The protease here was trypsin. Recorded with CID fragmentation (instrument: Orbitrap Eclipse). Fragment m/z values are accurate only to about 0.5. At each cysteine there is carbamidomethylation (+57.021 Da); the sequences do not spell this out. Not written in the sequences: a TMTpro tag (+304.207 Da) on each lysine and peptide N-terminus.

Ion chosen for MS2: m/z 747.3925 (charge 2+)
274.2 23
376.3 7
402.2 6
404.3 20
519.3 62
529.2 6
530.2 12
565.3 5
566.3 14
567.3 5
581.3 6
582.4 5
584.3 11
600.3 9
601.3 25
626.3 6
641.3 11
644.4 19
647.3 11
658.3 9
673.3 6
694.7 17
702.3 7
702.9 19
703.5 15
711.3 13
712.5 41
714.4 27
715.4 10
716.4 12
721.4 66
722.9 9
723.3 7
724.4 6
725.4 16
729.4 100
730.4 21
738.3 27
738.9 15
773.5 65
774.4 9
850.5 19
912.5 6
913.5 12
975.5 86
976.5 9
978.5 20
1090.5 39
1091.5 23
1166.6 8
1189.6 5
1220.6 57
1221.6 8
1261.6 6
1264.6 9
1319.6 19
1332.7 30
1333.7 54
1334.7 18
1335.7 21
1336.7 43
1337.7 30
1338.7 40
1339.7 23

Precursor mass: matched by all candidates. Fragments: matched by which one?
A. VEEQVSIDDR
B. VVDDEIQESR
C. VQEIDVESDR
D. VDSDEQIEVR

Answer: D, VDSDEQIEVR. Tally of matched b and y ions: 4 for A, 5 for B, 4 for C and 12 for D.

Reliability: 0.99
Explained peaks:
y2	274.2
a1	376.3
b1	404.3
b2	519.3
y5-H2O	626.3
y5	644.4
b4-H2O	703.5
b4	721.4
p-H2O(2+)	738.3
y6	773.5
y6 isotope	774.4
b5	850.5
y8	975.5
y8 isotope	976.5
b6	978.5
y9	1090.5
b8	1220.6
b8 isotope	1221.6
b9	1319.6